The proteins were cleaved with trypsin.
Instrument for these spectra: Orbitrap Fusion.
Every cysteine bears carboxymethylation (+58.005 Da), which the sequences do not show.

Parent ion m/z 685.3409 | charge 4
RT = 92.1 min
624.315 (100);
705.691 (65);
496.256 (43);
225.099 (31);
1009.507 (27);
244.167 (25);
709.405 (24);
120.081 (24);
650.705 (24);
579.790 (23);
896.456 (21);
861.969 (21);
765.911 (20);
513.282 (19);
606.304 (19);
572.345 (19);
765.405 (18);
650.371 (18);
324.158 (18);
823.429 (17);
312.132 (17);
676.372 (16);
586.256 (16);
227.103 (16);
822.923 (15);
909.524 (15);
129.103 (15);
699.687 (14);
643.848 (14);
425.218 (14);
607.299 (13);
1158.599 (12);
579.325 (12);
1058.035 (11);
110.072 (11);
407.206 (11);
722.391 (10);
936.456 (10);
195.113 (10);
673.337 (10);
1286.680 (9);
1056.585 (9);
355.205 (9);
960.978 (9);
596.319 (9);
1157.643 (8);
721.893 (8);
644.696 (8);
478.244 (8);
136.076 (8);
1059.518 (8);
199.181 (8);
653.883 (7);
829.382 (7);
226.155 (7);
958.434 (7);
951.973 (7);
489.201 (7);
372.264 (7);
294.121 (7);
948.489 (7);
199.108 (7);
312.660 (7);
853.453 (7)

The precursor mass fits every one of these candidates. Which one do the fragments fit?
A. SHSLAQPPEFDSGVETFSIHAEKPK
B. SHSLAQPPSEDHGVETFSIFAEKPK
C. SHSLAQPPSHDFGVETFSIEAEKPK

Option A: SHSLAQPPEFDSGVETFSIHAEKPK. Matches (b and y ions) = 26 for A, 14 for B and 14 for C.

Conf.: very high
Matched peaks: 110.072 immonium H | 120.081 immonium F | 129.103 y_1-H2O | 195.113 internal PP | 199.108 internal PE-CO | 225.099 b_2 | 226.155 y_2-H2O | 227.103 internal PE | 244.167 y_2 | 294.121 b_3-H2O | 312.132 b_3 | 312.660 b_6^2 | 324.158 internal PPE | 355.205 y_6^2 | 372.264 y_3 | 407.206 b_4-H2O | 425.218 b_4 | 478.244 b_5-H2O | 489.201 internal PEFD | 496.256 b_5 | 572.345 y_5 | 579.325 y_10^2 | 586.256 internal PPEFD | 596.319 a_6 | 606.304 b_6-H2O | 624.315 b_6 | 643.848 y_11^2 | 673.337 y_18^3 | 705.691 y_19^3 | 709.405 y_6 | 721.893 y_13^2 | 722.391 y_13^2 iso1 | 765.405 y_14^2 | 765.911 y_14^2 iso1 | 822.923 y_15^2 | 823.429 y_15^2 iso1 | 896.456 y_16^2 | 909.524 y_8 | 951.973 y_17-H2O^2 | 960.978 y_17^2 | 1009.507 y_18^2 | 1056.585 y_9 | 1058.035 y_19^2 | 1157.643 y_10 | 1286.680 y_11